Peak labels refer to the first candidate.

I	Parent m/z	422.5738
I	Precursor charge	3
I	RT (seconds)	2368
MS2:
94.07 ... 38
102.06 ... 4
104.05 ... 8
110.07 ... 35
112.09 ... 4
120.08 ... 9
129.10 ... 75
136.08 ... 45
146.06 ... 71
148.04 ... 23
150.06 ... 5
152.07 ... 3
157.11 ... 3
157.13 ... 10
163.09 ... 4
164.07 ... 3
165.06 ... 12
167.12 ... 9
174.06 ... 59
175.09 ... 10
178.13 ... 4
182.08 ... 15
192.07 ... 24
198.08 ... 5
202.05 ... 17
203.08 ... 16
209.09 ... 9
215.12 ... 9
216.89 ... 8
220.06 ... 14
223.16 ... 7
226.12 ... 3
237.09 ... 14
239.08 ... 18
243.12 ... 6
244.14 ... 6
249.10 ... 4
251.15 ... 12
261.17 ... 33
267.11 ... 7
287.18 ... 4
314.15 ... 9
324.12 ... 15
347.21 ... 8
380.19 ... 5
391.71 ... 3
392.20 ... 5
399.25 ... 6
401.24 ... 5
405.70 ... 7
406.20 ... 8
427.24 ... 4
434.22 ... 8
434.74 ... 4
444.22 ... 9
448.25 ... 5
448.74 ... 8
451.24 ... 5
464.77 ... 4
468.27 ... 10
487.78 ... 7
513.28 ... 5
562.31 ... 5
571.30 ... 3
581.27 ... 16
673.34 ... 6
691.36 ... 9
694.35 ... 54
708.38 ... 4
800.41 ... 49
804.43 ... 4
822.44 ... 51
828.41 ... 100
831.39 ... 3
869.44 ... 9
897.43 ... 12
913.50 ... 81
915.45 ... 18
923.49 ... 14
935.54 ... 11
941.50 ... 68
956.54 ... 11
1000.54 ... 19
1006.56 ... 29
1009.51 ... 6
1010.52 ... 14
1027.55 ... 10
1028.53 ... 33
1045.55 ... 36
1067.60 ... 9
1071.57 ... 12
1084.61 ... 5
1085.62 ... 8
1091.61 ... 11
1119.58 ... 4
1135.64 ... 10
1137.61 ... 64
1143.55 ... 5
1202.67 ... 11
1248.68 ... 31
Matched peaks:
182.08: y1
581.27: y4
694.35: y5
822.44: y6
935.54: y7
468.27: y7(2+)
1006.56: y8
1137.61: y9
1084.61: b9
164.07: y1-H2O
804.43: y6-H2O
1119.58: y9-H2O
243.12: b2-NH3
314.15: b3-NH3
427.24: b4-NH3
1067.60: b9-NH3
513.28: LRNE internal
102.06: imm. E
104.05: imm. M
112.09: imm. R-NH3
136.08: imm. Y
Candidates, best first:
1) KMAIKLRNEY	confident
Mods: none
Formula: C56H96N16O15S
Calculated mass: 1264.6962 Da
Error: +2.7 ppm
Bond coverage: 7 of 9
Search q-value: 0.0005
Precursor neutral mass: 1264.700 Da
Order taken from the database: R7-E9

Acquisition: The sample derives from Homo sapiens. Sample details: extract: MHC class I immunoprecipitated peptides. Enzyme field: none; sample not digested. Spectra from orbitrap.